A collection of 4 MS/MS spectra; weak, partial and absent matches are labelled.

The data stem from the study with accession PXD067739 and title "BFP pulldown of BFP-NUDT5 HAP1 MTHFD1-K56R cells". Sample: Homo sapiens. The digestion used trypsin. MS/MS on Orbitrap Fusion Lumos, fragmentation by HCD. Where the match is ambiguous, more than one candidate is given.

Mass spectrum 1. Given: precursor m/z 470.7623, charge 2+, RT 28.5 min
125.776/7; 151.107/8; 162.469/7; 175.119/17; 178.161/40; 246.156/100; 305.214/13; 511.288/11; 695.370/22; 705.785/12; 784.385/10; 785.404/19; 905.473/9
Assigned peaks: no assignments
Sequences that fit: not identified

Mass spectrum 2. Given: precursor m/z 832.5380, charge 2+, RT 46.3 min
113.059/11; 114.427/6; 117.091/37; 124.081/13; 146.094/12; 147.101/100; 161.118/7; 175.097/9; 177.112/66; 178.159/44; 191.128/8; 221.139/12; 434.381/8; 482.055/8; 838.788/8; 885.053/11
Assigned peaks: no assignments
Sequences that fit: no peptide assigned

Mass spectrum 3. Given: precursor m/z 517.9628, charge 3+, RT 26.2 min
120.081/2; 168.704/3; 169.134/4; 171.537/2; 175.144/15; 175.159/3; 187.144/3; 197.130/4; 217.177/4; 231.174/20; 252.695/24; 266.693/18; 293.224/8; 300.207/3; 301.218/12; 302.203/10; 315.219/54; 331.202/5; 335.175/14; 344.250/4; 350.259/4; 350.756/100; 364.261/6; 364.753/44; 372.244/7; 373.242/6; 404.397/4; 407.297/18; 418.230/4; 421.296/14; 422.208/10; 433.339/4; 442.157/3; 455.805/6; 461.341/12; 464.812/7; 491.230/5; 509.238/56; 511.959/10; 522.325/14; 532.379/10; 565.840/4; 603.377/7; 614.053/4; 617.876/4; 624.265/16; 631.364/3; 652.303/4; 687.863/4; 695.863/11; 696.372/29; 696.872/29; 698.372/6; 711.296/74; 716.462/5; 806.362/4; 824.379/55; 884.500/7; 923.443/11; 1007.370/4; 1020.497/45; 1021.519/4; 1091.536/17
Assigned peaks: no assignments
Sequences that fit: no confident match

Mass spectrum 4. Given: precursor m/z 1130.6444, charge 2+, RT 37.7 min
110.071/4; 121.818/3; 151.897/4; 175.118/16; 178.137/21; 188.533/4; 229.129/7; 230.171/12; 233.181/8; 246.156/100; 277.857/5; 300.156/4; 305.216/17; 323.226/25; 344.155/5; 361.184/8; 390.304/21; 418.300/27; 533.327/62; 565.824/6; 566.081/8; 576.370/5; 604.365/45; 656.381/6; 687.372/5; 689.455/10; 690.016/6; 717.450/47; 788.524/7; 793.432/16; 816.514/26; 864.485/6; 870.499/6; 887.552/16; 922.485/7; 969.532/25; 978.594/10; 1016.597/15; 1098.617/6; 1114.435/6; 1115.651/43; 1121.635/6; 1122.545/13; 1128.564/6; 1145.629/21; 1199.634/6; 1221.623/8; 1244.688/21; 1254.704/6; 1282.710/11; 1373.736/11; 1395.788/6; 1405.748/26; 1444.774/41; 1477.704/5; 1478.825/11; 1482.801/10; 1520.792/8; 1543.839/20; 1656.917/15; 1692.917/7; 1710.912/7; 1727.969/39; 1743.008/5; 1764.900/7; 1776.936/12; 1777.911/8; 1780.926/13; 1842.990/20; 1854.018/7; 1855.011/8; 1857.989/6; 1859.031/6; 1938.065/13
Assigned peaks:
| m/z | ion |
|---|---|
| 110.07 | Imm-H |
| 175.12 | y1 |
| 300.16 | internal-VEA |
| 305.22 | whole tag |
| 687.37 | y8++ |
| 788.52 | a4 |
| 816.51 | b4 |
| 887.55 | b5 |
| 1016.60 | b6 |
| 1098.62 | y6-NH3 |
| 1115.65 | y6 |
| 1121.64 | parent-H2O++ |
| 1145.63 | b7 |
| 1244.69 | y7 |
| 1373.74 | y8 |
| 1444.77 | y9 |
Sequences that fit:
1. (+304.21)-K(+42.01)LVEAEELEEK(+304.21)HR (low)
2. (+304.21)-K(+42.01)LEVAEELEEK(+304.21)HR (very low)